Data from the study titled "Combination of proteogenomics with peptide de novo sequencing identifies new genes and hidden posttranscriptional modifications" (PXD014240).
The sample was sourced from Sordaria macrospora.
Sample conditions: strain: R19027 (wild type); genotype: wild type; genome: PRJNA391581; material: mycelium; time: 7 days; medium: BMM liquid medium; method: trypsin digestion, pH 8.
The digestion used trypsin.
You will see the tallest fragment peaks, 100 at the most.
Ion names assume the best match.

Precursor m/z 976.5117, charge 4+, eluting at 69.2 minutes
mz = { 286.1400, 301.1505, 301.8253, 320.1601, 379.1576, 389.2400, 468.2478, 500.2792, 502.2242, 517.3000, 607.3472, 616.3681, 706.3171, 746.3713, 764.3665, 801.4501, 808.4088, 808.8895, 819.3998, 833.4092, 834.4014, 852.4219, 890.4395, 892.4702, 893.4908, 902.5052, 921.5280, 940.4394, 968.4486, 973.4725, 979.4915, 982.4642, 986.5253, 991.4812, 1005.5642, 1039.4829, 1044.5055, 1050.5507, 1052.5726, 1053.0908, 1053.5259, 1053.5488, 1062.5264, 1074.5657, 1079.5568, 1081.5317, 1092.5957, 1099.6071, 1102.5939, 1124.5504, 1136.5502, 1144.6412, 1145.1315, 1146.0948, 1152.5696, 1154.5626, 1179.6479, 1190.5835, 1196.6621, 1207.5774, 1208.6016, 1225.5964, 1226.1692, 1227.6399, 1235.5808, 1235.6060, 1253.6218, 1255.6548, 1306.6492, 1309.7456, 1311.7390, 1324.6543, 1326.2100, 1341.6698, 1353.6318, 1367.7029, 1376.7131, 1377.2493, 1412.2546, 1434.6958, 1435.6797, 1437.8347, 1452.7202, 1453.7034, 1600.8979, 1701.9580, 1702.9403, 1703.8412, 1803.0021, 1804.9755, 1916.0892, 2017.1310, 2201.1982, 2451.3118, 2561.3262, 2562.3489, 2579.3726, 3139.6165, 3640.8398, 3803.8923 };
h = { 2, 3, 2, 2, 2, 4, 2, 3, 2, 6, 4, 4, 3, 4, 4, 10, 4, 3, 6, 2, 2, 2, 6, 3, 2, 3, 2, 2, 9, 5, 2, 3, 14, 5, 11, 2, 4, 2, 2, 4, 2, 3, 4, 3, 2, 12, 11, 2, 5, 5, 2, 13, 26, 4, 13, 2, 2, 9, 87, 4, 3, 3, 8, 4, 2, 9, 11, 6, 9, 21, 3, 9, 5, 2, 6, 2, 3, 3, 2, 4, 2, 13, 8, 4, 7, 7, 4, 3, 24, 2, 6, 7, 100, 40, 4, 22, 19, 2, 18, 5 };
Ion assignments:
389.2400 y3 +LEK
517.3000 y4 +Q
616.3681 y5 +V
801.4501 y7 +GQ
986.5253 y9 +GQ
1099.6071 y10 +L
1196.6621 y11 +P
1309.7456 y12 +L
1437.8347 y13 +K
1600.8979 y14 +Y
1701.9580 y15 +T
1803.0021 y16 +T
1916.0892 y17 +I
2017.1310 y18 +T
1052.5726 y19(2+) +S
2201.1982 y20 +P
1144.6412 y21(2+) +S
2451.3118 y22 +Y
1226.1692 y22(2+)
2579.3726 y23 +Q
3640.8398 y35
320.1601 b3 +VYG
764.3665 b8
968.4486 b10 +GF
1081.5317 b11 +I
1152.5696 b12 +A
1253.6218 b13 +T
1324.6543 b14 +A
1452.7202 b15 +Q
500.2792 y4-NH3
1179.6479 y11-NH3
893.4908 y16-NH3(2+)
1092.5957 y20-NH3(2+)
2561.3262 y23-H2O
2562.3489 y23-NH3
1367.7029 y25-NH3(2+)
1235.6060 b13-H2O
1306.6492 b14-H2O
1434.6958 b15-H2O
1435.6797 b15-NH3
286.1400 internal PST
301.1505 internal DGK
Interpretation: VYGGSDGKGFIATAQYSPSTITTYKLPLGQGQVQLEK, 99%
Theoretical neutral mass: 3902.0102 Da; Error: +1.9 ppm; Share of listed intensity explained: 71%; Bond coverage: 26 of 36; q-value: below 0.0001; Protein: 6-phosphogluconolactonase (SMACR_07732, A0A8S8ZMK4); Location: 112-148; Species: Sordaria macrospora; Residues the ladder does not order: V1-Y2, G4-K8, G9-F10, G29-Q30, G31-Q32, L35-K37